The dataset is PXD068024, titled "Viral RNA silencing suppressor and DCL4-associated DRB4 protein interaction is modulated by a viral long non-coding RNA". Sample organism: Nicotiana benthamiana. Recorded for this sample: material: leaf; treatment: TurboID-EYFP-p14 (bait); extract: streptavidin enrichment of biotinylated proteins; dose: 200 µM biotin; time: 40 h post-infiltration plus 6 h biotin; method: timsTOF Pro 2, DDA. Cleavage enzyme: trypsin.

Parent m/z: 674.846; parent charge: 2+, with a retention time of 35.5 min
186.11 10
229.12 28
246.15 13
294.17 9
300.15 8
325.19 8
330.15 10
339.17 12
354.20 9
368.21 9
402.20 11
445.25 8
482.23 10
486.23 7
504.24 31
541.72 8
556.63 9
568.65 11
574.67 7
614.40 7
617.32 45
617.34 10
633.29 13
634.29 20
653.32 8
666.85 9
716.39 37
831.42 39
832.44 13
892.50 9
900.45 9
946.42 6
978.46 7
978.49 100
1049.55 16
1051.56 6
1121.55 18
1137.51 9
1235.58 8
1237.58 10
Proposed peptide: LDAAFDVLEEAR
Conf.: confident, 99%
Runners-up: nothing close
PTMs: none; Theoretical neutral mass: 1347.6670 Da; Share of listed intensity explained: 53%; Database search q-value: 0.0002; Order not fixed by the main ion series: A11-R12
Peak assignments: 978.49: y8, 617.32: y5, 831.42: y7, 716.39: y6, 504.24: y4, 229.12: b2, 246.15: y2, 633.29: b6, 300.15: b3, 1235.58: y11, 486.23: y4-H2O